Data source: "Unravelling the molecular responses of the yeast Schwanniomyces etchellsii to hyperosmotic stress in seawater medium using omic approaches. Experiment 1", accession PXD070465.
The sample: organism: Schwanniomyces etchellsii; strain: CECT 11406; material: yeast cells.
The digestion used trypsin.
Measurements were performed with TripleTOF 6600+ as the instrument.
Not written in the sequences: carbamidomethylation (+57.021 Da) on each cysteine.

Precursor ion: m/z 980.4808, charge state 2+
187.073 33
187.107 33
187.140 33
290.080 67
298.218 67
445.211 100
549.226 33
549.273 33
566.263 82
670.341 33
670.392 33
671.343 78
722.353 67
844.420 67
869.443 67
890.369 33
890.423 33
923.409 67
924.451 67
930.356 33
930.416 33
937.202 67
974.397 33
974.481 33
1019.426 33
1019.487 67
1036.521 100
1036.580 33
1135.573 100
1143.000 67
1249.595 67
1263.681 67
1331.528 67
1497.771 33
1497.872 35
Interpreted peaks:
- 445.21: b4-18
- 1036.52: y9
- 1135.57: y10
- 566.26: y4
- 722.35: y6
- 924.45: b8
- 1019.49: y9-17
- 1497.77: y13
Assignment: DLFSYAQVLNSGVYNNR
How sure: 90%
Mods: none | Chemical formula: C87H130N24O28 | Theoretical neutral mass: 1958.9486 Da | Precursor error: -0.8 ppm | Matched intensity: 32%